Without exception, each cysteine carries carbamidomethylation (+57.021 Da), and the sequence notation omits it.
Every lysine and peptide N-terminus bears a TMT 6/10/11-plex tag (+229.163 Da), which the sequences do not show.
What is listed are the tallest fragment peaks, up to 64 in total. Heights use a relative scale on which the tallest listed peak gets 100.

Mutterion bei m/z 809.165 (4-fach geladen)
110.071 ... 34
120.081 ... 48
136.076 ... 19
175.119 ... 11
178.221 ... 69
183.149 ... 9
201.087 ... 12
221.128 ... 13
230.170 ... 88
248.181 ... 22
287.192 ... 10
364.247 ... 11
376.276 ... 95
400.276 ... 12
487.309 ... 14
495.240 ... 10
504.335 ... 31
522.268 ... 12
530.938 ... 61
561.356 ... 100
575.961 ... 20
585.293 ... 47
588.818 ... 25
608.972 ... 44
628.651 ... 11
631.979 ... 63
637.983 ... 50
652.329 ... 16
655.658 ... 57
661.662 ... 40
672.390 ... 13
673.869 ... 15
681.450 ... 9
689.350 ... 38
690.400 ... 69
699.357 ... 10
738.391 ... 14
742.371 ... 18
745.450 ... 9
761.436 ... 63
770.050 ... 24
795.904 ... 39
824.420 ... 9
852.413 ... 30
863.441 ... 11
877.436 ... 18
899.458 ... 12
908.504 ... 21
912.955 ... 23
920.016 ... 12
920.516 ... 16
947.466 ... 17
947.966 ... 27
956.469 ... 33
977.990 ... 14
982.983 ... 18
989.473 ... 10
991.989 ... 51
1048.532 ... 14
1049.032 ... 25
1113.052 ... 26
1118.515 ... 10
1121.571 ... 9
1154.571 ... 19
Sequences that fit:
1. GICEYHEKDYASALETFAEGQK (confident, 99%)
Mods: only the fixed ones; Chemical formula: C135[13C]12H224N31[15N]3O45S; Backbone bonds with an ion: 20 of 21; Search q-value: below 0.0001; From protein: Protein SGT1 homolog (Sugt1, Q9CX34); Protein positions: 86-107; Stretches of unproven order: C3-E4
Interpreted peaks: 110.07 (H immonium) | 120.08 (F immonium) | 136.08 (Y immonium) | 201.09 (int. AE) | 230.17 (cleaved tag) | 287.19 (b1+) | 376.28 (y1+) | 400.28 (b2+) | 487.31 (y2-NH3+) | 495.24 (b6++) | 504.34 (y2+) | 530.94 (b9+++) | 561.36 (y3+) | 585.29 (b10+++) | 608.97 (b11+++) | 637.98 (b12+++) | 661.66 (b13+++) | 672.39 (y4-H2O+) | 689.35 (b4+) | 690.40 (y4+) | 699.36 (b14+++) | 738.39 (b8++) | 742.37 (b15+++) | 761.44 (y5+) | 795.90 (b9++) | 824.42 (a5+) | 852.41 (b5+) | 877.44 (b10++) | 908.50 (y6+) | 912.96 (b11++) | 947.47 (b12-H2O++) | 947.97 (b12-NH3++) | 956.47 (b12++) | 982.98 (b13-H2O++) | 989.47 (b6+) | 991.99 (b13++) | 1048.53 (b14++) | 1049.03 (b14++ iso1) | 1113.05 (b15++) | 1118.52 (b7+) | 1121.57 (y8-NH3+) | 1154.57 (b16-H2O++)

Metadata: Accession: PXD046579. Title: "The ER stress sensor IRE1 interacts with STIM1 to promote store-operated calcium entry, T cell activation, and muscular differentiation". The sample was sourced from Mus musculus. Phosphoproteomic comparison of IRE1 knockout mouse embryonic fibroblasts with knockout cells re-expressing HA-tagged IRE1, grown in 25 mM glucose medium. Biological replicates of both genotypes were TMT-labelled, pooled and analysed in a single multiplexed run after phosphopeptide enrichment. Sample details: strain: mouse embryonic fibroblasts; material: cells; medium: 25 mM glucose medium; extract: Fe-NTA phosphopeptide enrichment; mixed genotypes: IRE1 knockout and IRE1 knockout with IRE1-HA re-expression. The digestion used trypsin. The mass spectrometer used was Orbitrap Fusion Lumos, with HCD as the fragmentation method.